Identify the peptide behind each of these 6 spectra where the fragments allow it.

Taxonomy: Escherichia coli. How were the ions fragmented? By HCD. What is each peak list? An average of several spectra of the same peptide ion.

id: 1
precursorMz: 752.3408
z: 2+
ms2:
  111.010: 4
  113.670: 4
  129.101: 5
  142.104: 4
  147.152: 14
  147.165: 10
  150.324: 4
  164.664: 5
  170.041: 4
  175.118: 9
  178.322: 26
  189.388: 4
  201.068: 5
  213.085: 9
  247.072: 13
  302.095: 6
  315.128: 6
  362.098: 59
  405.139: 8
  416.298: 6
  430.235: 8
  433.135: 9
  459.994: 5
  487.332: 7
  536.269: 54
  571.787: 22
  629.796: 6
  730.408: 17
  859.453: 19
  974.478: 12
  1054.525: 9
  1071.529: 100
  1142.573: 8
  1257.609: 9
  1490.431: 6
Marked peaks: 175.118 -> y1+, 213.085 -> int(PD), 247.072 -> b2+, 302.095 -> int(DDA), 315.128 -> int(NEA), 362.098 -> b3+, 405.139 -> a4+, 416.298 -> y3+, 430.235 -> y7++, 433.135 -> b4+, 487.332 -> y4+, 536.269 -> y9++, 571.787 -> y10++, 730.408 -> y6+, 859.453 -> y7+, 974.478 -> y8+, 1054.525 -> y9-NH3+, 1071.529 -> y9+, 1142.573 -> y10+, 1257.609 -> y11+
Interpretation: MDDAPDENEALKR
Probability: 0.99
PTMs: none
Bonds covered: 9 of 12
Taxon: Escherichia coli

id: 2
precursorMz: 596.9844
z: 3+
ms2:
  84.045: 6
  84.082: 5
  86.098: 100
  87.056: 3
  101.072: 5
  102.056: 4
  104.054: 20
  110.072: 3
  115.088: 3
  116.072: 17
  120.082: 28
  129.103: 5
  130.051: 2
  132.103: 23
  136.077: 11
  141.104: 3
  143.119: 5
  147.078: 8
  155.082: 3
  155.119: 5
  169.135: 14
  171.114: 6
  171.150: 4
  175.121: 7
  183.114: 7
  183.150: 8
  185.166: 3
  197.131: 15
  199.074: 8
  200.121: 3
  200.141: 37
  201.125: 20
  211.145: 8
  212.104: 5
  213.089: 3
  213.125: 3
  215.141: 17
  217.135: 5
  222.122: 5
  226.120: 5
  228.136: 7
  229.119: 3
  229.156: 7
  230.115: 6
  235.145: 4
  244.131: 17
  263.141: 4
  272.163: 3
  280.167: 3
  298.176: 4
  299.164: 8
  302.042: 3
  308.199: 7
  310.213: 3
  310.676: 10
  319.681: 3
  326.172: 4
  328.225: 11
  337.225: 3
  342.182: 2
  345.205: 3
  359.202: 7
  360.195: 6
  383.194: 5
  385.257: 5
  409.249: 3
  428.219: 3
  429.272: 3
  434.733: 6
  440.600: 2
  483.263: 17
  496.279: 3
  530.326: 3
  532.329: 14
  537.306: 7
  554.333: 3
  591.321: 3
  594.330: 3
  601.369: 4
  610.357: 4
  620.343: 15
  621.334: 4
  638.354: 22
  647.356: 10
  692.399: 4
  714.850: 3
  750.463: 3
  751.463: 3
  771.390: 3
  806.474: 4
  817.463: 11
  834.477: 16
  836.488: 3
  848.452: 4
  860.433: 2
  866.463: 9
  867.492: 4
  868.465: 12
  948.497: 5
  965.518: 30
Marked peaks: 86.098 -> imm. L/I, 104.054 -> imm. M, 120.082 -> imm. F, 175.121 -> y1+, 183.150 -> a2+, 211.145 -> b2+, 310.213 -> b3+, 383.194 -> int(PVDA), 385.257 -> y3+, 496.279 -> b5+, 532.329 -> y4+, 591.321 -> p-NH3+++, 647.356 -> y5+, 692.399 -> b7-H2O+, 817.463 -> y7+, 948.497 -> y8+
Interpretation: LPVDALTMMGLDFPLR
Probability: 0.99
PTMs: none
Bonds covered: 9 of 15
Taxon: Escherichia coli

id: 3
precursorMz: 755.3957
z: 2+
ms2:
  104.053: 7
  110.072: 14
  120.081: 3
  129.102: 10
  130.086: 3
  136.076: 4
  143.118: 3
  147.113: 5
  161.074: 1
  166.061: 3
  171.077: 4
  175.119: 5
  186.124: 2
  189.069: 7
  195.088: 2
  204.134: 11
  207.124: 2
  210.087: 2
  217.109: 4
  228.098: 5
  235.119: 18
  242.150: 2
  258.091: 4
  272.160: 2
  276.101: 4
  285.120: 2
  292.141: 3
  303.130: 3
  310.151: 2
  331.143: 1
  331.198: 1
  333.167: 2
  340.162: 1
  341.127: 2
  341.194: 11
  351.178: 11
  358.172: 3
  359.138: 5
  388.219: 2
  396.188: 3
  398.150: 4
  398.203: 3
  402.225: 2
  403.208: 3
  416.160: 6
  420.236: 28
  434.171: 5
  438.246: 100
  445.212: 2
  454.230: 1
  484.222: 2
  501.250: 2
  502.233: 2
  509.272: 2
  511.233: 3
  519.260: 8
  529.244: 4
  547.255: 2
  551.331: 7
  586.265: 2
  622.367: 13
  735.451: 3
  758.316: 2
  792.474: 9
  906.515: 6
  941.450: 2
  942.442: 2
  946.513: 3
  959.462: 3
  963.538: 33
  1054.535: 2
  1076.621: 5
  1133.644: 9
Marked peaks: 104.053 -> imm. M, 110.072 -> imm. H, 129.102 -> y1-H2O+, 130.086 -> y1-NH3+, 147.113 -> y1+, 161.074 -> a2+, 186.124 -> y2-H2O+, 189.069 -> b2+, 195.088 -> int(HG), 204.134 -> y2+, 207.124 -> int(PH-CO), 235.119 -> int(PH), 242.150 -> int(GIA), 258.091 -> b3-H2O+, 272.160 -> int(TGI), 276.101 -> b3+, 292.141 -> int(PHG), 303.130 -> int(GSTG), 341.194 -> y3+, 359.138 -> b4-H2O+, 416.160 -> b5-H2O+, 420.236 -> y4-H2O+, 434.171 -> b5+, 438.246 -> y4+, 519.260 -> a6+, 529.244 -> b6-H2O+, 547.255 -> b6+, 551.331 -> y5+, 586.265 -> b7-H2O+, 622.367 -> y6+, 735.451 -> y7+, 758.316 -> b9-NH3+, 792.474 -> y8+, 906.515 -> y9+, 941.450 -> b11-H2O+, 942.442 -> b11-NH3+, 946.513 -> y10-NH3+, 959.462 -> b11+, 963.538 -> y10+, 1054.535 -> b12-H2O+, 1076.621 -> y11+, 1133.644 -> y12+
Interpretation: MGSTGIGNGIAIPHGK
Probability: 0.99
PTMs: none
Bonds covered: 14 of 15
Taxon: Escherichia coli

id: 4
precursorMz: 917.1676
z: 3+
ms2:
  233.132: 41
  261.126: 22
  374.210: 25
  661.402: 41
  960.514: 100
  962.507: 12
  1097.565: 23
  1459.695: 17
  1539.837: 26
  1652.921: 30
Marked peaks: 233.132 -> int(YP-CO), 261.126 -> int(YP), 374.210 -> int(YPL), 661.402 -> y5+, 960.514 -> y8+, 1097.565 -> y9+, 1539.837 -> b13+, 1652.921 -> b14+
Interpretation: LLLREQDSLQLTELHPSDYPLLR
Probability: 0.60
Competing matches: other (0.40)

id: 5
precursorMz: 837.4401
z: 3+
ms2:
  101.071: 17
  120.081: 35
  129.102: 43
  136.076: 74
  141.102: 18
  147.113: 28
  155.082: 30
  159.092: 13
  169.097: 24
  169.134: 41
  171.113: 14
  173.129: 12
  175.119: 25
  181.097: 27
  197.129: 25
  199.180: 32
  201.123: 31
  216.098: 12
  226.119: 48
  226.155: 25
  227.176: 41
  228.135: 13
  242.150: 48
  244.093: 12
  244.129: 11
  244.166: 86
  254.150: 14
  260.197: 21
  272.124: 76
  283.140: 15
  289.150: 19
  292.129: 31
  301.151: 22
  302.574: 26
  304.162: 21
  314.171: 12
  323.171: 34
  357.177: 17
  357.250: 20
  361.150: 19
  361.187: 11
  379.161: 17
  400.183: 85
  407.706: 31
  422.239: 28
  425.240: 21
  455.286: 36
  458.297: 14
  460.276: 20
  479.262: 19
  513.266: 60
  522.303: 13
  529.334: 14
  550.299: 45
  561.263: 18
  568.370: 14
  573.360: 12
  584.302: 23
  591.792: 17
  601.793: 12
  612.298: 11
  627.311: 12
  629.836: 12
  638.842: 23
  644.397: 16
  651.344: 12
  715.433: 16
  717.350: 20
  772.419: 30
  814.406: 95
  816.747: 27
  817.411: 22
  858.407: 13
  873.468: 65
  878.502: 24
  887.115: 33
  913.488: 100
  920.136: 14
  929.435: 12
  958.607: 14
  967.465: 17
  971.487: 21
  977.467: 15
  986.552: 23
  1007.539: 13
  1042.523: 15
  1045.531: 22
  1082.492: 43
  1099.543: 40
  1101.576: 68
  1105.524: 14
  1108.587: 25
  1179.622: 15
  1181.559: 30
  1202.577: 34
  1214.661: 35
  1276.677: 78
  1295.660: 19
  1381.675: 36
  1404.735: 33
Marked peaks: 129.102 -> y1-H2O+, 147.113 -> y1+, 199.180 -> a2+, 226.155 -> y2-H2O+, 227.176 -> b2+, 244.166 -> y2+, 357.250 -> y3+, 455.286 -> b4+, 458.297 -> y4+, 529.334 -> y5+, 568.370 -> b5+, 971.487 -> b9+, 1042.523 -> b10+, 1099.543 -> b11+, 1295.660 -> b13+
Interpretation: LLIDIC(cam)GGEAGPVIDITN(deam)EATLPK
Probability: 0.90
PTMs: carbamidomethylation on C6 and deamidation on N18
Bonds covered: 12 of 23
Taxon: Escherichia coli

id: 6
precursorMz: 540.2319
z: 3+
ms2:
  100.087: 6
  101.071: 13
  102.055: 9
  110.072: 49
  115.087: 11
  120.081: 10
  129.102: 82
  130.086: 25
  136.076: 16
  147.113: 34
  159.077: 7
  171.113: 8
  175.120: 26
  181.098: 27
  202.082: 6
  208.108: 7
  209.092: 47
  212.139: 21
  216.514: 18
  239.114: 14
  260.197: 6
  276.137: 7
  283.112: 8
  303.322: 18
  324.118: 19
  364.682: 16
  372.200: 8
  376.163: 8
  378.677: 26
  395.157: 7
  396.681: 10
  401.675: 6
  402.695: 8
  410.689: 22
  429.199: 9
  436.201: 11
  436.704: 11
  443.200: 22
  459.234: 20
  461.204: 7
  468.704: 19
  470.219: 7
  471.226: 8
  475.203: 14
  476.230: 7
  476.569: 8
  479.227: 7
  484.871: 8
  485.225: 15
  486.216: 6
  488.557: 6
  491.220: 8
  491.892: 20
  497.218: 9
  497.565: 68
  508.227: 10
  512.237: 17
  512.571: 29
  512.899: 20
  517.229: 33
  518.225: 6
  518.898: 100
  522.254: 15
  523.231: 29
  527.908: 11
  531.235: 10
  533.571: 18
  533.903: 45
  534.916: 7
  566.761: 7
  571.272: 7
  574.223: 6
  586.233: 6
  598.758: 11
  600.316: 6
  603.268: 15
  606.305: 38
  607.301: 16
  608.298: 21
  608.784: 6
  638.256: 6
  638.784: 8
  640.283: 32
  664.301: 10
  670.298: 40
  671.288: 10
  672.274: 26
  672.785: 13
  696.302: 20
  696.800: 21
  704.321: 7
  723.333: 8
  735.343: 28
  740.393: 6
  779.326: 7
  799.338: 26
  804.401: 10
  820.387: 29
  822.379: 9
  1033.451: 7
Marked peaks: 102.055 -> imm. E, 110.072 -> imm. H, 120.081 -> imm. F, 136.076 -> imm. Y, 175.120 -> y1+, 202.082 -> int(SGG), 212.139 -> b2-CH4SO+, 276.137 -> b2+, 372.200 -> y4-CH4SO+, 401.675 -> b6-H2O++, 410.689 -> b6++, 436.201 -> y4+, 436.704 -> y8-CH4SO++, 459.234 -> y5-CH4SO+, 468.704 -> y8++, 475.203 -> b7++, 485.225 -> y9-CH4SO++, 491.220 -> y12+++, 508.227 -> y9-H2O++, 517.229 -> y9++, 518.898 -> p-CH4SO+++, 523.231 -> y5+, 566.761 -> y10-CH4SO++, 586.233 -> b4+, 598.758 -> y10++, 606.305 -> y6-CH4SO+, 607.301 -> y6-CH4SO+ isotope, 640.283 -> b11-H2O++, 670.298 -> y6+, 672.274 -> y11++, 672.785 -> y11++ isotope, 735.343 -> y7-CH4SO+, 799.338 -> y7+, 1033.451 -> y9+
Interpretation: M(ox)KM(ox)YPHEFSGGM(ox)R
Probability: 0.99
PTMs: oxidation on M1, oxidation on M3 and oxidation on M12
Bonds covered: 10 of 12
Taxon: Escherichia coli